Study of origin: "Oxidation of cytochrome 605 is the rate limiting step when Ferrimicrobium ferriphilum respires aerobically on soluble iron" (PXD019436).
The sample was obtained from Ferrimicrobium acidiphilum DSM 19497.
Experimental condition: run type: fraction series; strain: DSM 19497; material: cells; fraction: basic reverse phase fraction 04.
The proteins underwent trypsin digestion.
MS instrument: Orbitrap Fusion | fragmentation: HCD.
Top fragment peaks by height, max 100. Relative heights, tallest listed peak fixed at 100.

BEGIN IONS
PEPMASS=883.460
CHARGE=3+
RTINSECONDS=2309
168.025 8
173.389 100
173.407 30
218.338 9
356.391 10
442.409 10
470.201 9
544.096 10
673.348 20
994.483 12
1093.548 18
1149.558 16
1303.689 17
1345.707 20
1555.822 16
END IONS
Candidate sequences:
#1 HIDAGMVGVNVPIPVPVAYHSFGGSK, probability 0.60
#2 something unlisted, probability 0.40
Identified fragments:
y11 1149.558
y13 1345.707
y13^2+ 673.348
y15 1555.822
b10 994.483
b11 1093.548
b13 1303.689